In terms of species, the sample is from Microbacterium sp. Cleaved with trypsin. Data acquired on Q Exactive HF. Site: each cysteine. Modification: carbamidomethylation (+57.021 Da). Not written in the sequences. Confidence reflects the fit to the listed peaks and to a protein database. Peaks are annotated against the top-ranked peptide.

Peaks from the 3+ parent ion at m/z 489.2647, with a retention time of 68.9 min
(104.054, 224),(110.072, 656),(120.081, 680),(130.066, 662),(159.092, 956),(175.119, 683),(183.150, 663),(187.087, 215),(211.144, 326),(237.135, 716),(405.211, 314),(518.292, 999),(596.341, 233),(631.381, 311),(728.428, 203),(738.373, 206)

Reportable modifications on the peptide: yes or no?
Nope.

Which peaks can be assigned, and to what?
175.119 = y1+ +R, 405.211 = y3+ +TE, 518.292 = y4+ +L, 631.381 = y5+ +L, 728.428 = y6+ +P, 237.135 = b2+ +VH, 183.150 = int PL-CO, 211.144 = int PL, 110.072 = imm(H), 159.092 = imm(W)

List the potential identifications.
VHIDSWPLLTER (confidence 99%)

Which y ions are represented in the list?
y1, y3, y4, y5 and y6.

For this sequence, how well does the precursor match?
Calc. m/z 489.2648, error -0.2 ppm.

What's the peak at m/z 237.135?
For m/z 237.135, the assignment is b2+: the first 2 residues (VH), charge 1+.

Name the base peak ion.
m/z 518.292 corresponds to y4+, i.e. the last 4 residues (LTER), charge 1+.